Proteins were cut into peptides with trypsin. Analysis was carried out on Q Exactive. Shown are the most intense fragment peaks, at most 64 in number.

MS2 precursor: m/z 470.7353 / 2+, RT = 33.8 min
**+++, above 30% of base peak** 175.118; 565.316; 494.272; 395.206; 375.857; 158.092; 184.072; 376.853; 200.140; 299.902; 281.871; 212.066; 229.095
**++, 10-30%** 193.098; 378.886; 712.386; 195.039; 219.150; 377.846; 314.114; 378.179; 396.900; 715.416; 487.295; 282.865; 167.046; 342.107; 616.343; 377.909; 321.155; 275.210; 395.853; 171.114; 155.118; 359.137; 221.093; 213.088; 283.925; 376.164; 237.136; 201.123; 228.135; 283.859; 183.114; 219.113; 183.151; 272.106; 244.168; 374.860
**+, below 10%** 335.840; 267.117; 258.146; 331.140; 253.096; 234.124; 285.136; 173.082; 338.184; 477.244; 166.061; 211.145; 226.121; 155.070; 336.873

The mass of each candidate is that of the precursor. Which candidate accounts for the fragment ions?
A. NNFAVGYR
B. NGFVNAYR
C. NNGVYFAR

The answer is A.

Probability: 0.99
Assignments: 175.118 (y1) | 565.316 (y5) | 494.272 (y4) | 395.206 (y3) | 158.092 (y1-NH3) | 212.066 (b2-NH3) | 229.095 (b2) | 712.386 (y6) | 378.179 (y3-NH3) | 321.155 (y2-NH3) | 359.137 (b3-NH3) | 376.164 (b3) | 228.135 (int. AVG) | 338.184 (y2) | 477.244 (y4-NH3)